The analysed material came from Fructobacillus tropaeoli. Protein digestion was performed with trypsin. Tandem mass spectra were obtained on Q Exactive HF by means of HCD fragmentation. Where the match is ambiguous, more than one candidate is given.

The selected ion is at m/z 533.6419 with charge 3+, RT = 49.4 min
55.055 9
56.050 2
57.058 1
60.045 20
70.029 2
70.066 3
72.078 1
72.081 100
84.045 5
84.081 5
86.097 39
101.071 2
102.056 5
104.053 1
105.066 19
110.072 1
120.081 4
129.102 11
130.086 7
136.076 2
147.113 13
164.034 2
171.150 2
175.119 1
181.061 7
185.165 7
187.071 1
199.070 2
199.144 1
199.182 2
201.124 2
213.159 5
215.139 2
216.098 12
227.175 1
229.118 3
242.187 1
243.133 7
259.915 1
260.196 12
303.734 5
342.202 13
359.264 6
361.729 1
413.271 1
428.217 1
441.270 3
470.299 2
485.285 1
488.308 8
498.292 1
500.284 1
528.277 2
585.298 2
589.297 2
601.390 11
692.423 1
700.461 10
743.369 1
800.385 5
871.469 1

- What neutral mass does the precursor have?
  Mass (neutral) 1597.904 Da, computed as (m/z − 1.00728) × 3.

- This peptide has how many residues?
  14 residues in total.

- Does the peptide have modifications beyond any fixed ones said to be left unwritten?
  No, none.

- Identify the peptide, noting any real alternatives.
  * SQLREEGVVLEVIK (prob. 0.99)

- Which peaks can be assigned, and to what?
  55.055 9 unknown
56.050 2 unknown
57.058 1 unknown
60.045 20 a1
70.029 2 unknown
70.066 3 unknown
72.078 1 unknown
72.081 100 imm(V)
84.045 5 imm(E-H2O)
84.081 5 imm(K-NH3)
86.097 39 imm(L/I)
101.071 2 imm(Q)
102.056 5 imm(E)
104.053 1 unknown
105.066 19 unknown
110.072 1 unknown
120.081 4 unknown
129.102 11 y1-H2O
130.086 7 y1-NH3
136.076 2 unknown
147.113 13 y1
164.034 2 unknown
171.150 2 int VV-CO
175.119 1 unknown
181.061 7 unknown
185.165 7 int VL-CO
187.071 1 int EG
199.070 2 b2-NH3
199.144 1 int VV
199.182 2 unknown
201.124 2 int EV-CO
213.159 5 int VL
215.139 2 int LE-CO
216.098 12 b2
227.175 1 unknown
229.118 3 int EV
242.187 1 y2-H2O
243.133 7 int LE
259.915 1 unknown
260.196 12 y2
303.734 5 unknown
342.202 13 int VLE
359.264 6 y3
361.729 1 unknown
413.271 1 unknown
428.217 1 unknown
441.270 3 int VVLE
470.299 2 y4-H2O
485.285 1 b4
488.308 8 y4
498.292 1 unknown
500.284 1 unknown
528.277 2 int LREE
585.298 2 unknown
589.297 2 unknown
601.390 11 y5
692.423 1 unknown
700.461 10 y6
743.369 1 b6
800.385 5 b7
871.469 1 unknown

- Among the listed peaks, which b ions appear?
  b2, b4, b6 and b7.

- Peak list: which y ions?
  y1, y2, y3, y4, y5 and y6.

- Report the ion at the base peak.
  At m/z 72.081: imm(V), corresponding to the immonium ion of valine.